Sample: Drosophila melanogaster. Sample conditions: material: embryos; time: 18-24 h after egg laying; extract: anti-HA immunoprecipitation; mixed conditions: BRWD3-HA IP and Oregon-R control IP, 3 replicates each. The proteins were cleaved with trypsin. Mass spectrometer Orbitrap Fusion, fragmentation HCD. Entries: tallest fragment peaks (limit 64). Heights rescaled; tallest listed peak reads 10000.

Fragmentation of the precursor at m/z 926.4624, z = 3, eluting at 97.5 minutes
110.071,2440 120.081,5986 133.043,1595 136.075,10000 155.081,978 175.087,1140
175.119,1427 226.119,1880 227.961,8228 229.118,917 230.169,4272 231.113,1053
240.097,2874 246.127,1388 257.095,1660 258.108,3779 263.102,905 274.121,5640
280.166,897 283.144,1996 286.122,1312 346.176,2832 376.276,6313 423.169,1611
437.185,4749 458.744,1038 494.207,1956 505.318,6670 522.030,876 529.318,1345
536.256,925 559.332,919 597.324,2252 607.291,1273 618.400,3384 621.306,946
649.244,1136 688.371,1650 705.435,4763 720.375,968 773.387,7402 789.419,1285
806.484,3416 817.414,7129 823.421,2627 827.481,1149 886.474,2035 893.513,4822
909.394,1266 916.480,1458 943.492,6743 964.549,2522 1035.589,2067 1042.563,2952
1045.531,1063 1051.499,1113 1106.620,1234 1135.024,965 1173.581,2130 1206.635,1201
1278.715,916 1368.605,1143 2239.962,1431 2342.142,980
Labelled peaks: 376.276 -> y1 +K[TMT6plex], 505.318 -> y2 +E, 618.400 -> y3 +L, 705.435 -> y4 +S, 806.484 -> y5 +T, 893.513 -> y6 +S, 964.549 -> y7 +A, 1035.589 -> y8 +A, 1106.620 -> y9 +A, 1278.715 -> y11 +AT, 274.121 -> b2 +LC[Carbamidomethyl], 437.185 -> b3 +Y, 536.256 -> b4 +V, 607.291 -> b5 +A, 720.375 -> b6 +L, 1368.605 -> b11, 246.127 -> a2, 229.118 -> internal-LD, 240.097 -> internal-EQ-H2O, 258.108 -> internal-EQ, 263.102 -> internal-DF, 423.169 -> internal-C[Carbamidomethyl]YV, 494.207 -> internal-C[Carbamidomethyl]YVA, 120.081 -> imm. F, 133.043 -> imm. C(cam), 136.075 -> imm. Y, 230.169 -> tag ion
Call: LC[Carbamidomethyl]YVALDFEQEMATAAASTSLEK[TMT6plex] - 0.90
Error: +5.4 ppm
Cleavages seen: 16 of 22
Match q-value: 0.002
Order not shown by the fragments: L1-C2, D7-E11, A13-T14